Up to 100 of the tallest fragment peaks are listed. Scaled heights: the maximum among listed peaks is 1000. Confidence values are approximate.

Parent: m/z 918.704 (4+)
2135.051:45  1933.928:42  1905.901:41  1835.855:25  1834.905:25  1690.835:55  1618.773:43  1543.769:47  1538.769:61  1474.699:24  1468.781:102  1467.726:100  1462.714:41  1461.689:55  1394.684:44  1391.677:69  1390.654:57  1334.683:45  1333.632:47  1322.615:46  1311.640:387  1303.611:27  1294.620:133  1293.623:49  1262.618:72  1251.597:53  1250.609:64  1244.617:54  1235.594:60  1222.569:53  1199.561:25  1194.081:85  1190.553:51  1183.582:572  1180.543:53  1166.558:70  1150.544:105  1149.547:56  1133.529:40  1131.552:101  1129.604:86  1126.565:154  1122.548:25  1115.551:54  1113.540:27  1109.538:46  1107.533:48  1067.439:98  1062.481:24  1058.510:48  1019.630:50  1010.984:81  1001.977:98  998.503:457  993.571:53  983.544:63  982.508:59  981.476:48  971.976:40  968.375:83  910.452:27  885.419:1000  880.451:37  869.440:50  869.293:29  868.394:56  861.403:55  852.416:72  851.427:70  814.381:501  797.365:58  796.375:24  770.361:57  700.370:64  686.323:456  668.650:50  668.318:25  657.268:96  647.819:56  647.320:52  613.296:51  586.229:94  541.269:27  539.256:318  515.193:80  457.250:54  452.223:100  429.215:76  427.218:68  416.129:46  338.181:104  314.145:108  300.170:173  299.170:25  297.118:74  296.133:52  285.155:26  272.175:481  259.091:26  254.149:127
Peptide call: WIETTIQSLGEREFENSLAGVQGQLAQFSNYR
P(correct): 0.99
Modified residues: none
Monoisotopic mass: 3670.8016 Da
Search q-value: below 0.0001
From protein: Spectrin beta chain (beta-Spec, Q00963)
Position in protein: 313-344
Observed mass: 3670.787 Da
Identified fragments: 272.175 is a(2); 285.155 is internal-GVQ; 299.170 is internal-GQL; 300.170 is b(2); 314.145 is internal-QGQ; 338.181 is y(2); 429.215 is b(3); 452.223 is y(3); 539.256 is y(4); 613.296 is b(5)-H2O; 647.320 is y(11)-H2O++; 647.819 is y(11)-H2O++ iso1; 668.318 is y(5)-H2O; 686.323 is y(5); 796.375 is y(6)-H2O; 814.381 is y(6); 868.394 is y(7)-NH3; 885.419 is y(7); 910.452 is b(15)++; 981.476 is y(8)-NH3; 998.503 is y(8); 1001.977 is b(17)-H2O++; 1010.984 is b(17)++; 1058.510 is b(18)-H2O++; 1109.538 is y(9)-NH3; 1122.548 is b(20)-H2O++; 1126.565 is y(9); 1131.552 is b(20)++; 1166.558 is y(10)-NH3; 1183.582 is y(10); 1293.623 is y(11)-H2O; 1294.620 is y(11)-NH3; 1311.640 is y(11); 1391.677 is y(25)-H2O++; 1467.726 is y(13); 1538.769 is y(14); 1543.769 is b(13); 1690.835 is b(14); 1834.905 is y(17)-H2O; 1933.928 is b(16)

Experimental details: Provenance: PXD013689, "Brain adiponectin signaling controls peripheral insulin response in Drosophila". Source species: Drosophila melanogaster. The proteins had been digested by trypsin. Run on Q Exactive.